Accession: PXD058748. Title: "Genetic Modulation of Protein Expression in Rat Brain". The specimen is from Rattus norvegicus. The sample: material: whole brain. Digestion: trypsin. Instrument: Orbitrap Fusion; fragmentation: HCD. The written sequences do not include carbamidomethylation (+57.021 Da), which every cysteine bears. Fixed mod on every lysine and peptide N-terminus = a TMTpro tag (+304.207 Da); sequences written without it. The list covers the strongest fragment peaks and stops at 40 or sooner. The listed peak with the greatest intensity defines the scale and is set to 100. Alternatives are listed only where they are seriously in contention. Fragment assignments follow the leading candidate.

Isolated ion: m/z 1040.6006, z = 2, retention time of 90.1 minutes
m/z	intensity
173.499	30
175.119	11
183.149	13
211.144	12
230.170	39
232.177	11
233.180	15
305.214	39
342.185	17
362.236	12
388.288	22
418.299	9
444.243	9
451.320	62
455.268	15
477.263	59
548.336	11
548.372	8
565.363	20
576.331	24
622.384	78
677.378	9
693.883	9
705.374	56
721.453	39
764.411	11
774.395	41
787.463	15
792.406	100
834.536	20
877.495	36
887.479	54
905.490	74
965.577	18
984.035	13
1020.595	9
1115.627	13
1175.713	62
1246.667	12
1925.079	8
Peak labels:
451.320,y1+
565.363,y2+
622.384,y3+
721.453,y4+
834.536,y5+
965.577,y6+
1175.713,y8+
362.236,b1+
477.263,b2+
576.331,b3+
705.374,b4+
792.406,b5+
905.490,b6+
1115.627,b8+
1246.667,b9+
774.395,b5-H2O+
887.479,b6-H2O+
548.336,a3+
677.378,a4+
764.411,a5+
877.495,a6+
183.149,IP-CO internal
211.144,IP internal
342.185,PIM internal
455.268,IPIM internal
305.214,intact tag
Possible sequences:
#1 GDVESIPIMLVGNK (0.99)
Molecular formula: C80[13C]14H160N18[15N]4O27S; Precursor error: -1.4 ppm; Matched intensity: 81%; Observed mass: 2079.187 Da; Order taken from the database: P7-I8